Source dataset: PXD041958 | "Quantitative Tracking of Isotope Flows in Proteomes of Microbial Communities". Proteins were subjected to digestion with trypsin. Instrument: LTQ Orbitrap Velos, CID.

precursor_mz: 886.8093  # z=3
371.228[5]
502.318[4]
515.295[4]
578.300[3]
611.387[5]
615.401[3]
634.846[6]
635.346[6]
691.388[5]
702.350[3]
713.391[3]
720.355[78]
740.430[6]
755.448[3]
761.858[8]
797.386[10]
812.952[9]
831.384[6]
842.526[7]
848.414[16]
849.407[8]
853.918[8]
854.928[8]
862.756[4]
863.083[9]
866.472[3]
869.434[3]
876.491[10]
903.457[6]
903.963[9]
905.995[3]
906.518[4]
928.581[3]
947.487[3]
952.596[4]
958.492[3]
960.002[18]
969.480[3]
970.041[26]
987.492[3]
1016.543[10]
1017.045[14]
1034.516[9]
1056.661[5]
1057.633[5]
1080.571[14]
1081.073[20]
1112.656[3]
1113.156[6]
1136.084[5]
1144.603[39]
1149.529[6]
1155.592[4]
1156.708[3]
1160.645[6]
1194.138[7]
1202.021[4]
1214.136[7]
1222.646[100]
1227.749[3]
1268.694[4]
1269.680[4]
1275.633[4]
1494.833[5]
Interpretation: TLGVQQIIVLANKMDSVQPPYSEK
Estimated probability: 99%
Modified residues: none; Theoretical neutral mass: 2657.4098 Da; Mass error: -1.4 ppm; Bonds covered: 15 of 23
Fragment matches:
371.228 b(4)
702.350 y(6)-H2O
720.355 y(6)
740.430 b(7)
755.448 b(14)^2
761.858 y(13)^2
797.386 y(14)^2
812.952 b(15)^2
831.384 y(7)-NH3
848.414 y(7)
853.918 y(15)^2
903.457 y(16)^2
903.963 y(16)^2+i
905.995 b(17)^2
947.487 y(8)
952.596 b(9)
960.002 y(17)^2
970.041 b(18)^2
1016.543 y(18)^2
1017.045 y(18)^2+i
1034.516 y(9)
1080.571 y(19)^2
1081.073 y(19)^2+i
1136.084 y(20)-NH3^2
1144.603 y(20)^2
1149.529 y(10)
1194.138 y(21)^2
1214.136 y(22)-NH3^2
1222.646 y(22)^2